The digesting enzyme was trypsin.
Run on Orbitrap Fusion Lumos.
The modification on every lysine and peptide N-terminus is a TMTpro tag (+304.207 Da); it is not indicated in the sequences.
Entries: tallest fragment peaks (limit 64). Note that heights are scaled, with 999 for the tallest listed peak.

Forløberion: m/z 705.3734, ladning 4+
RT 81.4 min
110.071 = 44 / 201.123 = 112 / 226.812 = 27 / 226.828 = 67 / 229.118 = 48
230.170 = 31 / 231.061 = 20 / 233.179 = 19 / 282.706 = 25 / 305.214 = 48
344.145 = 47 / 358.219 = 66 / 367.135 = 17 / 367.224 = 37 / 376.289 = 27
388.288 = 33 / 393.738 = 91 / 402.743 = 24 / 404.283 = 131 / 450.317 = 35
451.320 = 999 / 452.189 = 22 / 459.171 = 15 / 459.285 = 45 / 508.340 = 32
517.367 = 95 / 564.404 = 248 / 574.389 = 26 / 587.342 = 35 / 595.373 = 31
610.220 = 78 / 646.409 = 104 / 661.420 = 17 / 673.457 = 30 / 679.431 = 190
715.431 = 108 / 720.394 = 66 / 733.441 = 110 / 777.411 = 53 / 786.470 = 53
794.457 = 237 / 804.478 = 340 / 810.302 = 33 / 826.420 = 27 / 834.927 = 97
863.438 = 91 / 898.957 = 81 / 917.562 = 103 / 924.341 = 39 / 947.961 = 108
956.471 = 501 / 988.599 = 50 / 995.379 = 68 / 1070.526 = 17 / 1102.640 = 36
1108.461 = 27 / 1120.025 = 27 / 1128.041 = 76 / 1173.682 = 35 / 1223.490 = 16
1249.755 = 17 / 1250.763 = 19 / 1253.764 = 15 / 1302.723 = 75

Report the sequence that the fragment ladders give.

The 4+ precursor ion, m/z 705.3734, has neutral mass 2817.464 Da.

y ladder from the C-terminus, baseline water + proton = 19.018:
y1 451.320: +432.302 = K(+304.21)
y2 564.404: +113.084 = L/I
y3 679.431: +115.027 = D
y4 794.457: +115.026 = D
Last y ion to MH+: 2024.01 = a gap, left open

Stepping through the b ions from the N-terminus, beginning from a proton (1.007):
b1 404.283: +403.276 = V with the terminal +304.21
b2 517.367: +113.084 = L/I
b3 646.409: +129.042 = E
b4 733.441: +87.032 = S
b5 804.478: +71.037 = A
b6 917.562: +113.084 = L/I
b7 988.599: +71.037 = A
b8 1102.640: +114.041 = N
b9 1173.682: +71.042 = A
b10 1302.723: +129.041 = E

From b 1302.723, y 794.457 and the neutral mass: 722.30 = a gap, left open

Result: VLESALANAE<722.30>DDLK, incomplete where a mass is shown. I and L are not distinguished.

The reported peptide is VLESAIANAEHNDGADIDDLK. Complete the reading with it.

722.30 Da is HNDGADI, whose residues add up to 722.298.
The peptide's calculated mass is 2817.464 Da.

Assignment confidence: 0.99
Fragment annotation: 451.320 y(1), 564.404 y(2), 282.706 y(2)++, 679.431 y(3), 794.457 y(4), 404.283 b(1), 517.367 b(2), 646.409 b(3), 733.441 b(4), 804.478 b(5), 917.562 b(6), 988.599 b(7), 1102.640 b(8), 1173.682 b(9), 1302.723 b(10), 720.394 b(11)++, 777.411 b(12)++, 834.927 b(13)++, 863.438 b(14)++, 898.957 b(15)++, 956.471 b(16)++, 1070.526 b(18)++, 1128.041 b(19)++, 661.420 y(3)-H2O, 715.431 b(4)-H2O, 786.470 b(5)-H2O, 826.420 b(13)-NH3++, 947.961 b(16)-NH3++, 376.289 a(1), 201.123 internal-DI-CO, 229.118 internal-DI, 231.061 internal-DD, 344.145 internal-DID, 367.135 internal-HND, 452.189 internal-NAEH, 459.171 internal-DIDD, 110.071 Imm-H, 305.214 cleaved tag